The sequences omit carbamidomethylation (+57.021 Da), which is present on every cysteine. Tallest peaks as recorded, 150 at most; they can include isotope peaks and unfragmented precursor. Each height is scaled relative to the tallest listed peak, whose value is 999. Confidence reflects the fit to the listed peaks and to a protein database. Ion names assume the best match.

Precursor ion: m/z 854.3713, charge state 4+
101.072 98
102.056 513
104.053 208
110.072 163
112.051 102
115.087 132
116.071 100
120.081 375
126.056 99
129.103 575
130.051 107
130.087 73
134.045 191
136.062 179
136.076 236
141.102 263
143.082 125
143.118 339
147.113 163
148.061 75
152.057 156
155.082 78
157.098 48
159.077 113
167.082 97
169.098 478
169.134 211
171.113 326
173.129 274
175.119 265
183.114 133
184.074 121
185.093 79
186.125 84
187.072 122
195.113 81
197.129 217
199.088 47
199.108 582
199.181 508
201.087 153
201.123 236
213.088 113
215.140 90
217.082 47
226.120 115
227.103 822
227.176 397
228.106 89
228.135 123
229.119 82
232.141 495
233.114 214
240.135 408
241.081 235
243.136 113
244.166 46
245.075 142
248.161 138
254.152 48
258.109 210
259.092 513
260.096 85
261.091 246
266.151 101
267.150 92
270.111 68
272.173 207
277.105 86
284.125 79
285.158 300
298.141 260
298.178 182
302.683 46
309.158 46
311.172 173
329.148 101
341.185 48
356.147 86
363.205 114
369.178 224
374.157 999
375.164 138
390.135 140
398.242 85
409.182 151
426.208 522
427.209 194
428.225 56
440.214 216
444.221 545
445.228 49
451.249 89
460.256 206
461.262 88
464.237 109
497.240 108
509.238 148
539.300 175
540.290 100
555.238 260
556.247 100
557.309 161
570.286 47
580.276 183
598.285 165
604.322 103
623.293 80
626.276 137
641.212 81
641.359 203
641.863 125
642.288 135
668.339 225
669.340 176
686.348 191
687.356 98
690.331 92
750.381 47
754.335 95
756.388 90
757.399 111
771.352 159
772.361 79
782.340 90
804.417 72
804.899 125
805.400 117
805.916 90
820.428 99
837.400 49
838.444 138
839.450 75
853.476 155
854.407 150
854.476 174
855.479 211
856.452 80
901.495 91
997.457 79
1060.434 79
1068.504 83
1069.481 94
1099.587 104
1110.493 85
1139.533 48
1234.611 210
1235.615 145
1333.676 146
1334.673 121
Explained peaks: nothing assigned
ID: unknown
Observed mass: 3413.456 Da

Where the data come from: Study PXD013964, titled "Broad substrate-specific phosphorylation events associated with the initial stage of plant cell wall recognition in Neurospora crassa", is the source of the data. The sample comes from Neurospora crassa. Digestion: trypsin. The data come from Q Exactive.